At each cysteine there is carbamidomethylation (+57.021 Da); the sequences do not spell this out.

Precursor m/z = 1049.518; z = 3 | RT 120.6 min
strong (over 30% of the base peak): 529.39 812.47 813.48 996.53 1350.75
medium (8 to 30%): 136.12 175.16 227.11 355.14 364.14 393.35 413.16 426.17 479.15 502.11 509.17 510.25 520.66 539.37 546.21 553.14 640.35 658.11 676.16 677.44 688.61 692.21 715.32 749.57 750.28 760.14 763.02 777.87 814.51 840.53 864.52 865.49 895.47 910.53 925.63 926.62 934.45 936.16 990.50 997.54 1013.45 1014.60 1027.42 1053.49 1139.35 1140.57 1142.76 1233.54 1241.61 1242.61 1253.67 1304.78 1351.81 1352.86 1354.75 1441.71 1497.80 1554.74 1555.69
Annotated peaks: y1 +R (175.16) | y4 +LLK (529.39) | y6 +AD (715.32) | y7 +P (812.47) | y8 +L (925.63) | y9 +A (996.53) | y11 +EQ (1253.67) | y12 +P (1350.75) | y13 +F (1497.80) | y13(2+) (749.57) | y17(2+) (1013.45) | y20(3+) +AAY (777.87) | b5 (658.11) | b4-18 (509.17) | y17(3+) or y12(2+) (676.16) | immonium Y (136.12) | y7 13C (813.48) | y8 13C (926.62) | y9 13C (997.54) | y12 13C (1351.81)
Suggested sequence: YSM(ox)EMSAAAYKDWVFPEQALPADLLKR
Certainty: tentative
Competing matches: YSMEM(ox)SAAAYKDWVFPEQALPADLLKR - tentative
Localization is not certain.
Precursor neutral mass: 3145.532 Da

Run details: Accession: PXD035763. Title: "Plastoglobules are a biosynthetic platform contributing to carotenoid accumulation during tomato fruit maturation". Sample origin: Solanum lycopersicum. Conditions of this sample: strain: Micro-Tom; material: fruit plastoglobules. Peptides were produced with trypsin as the protease. MS instrument: Orbitrap Exploris 480. Expect fragment mass errors of up to 0.5 m/z.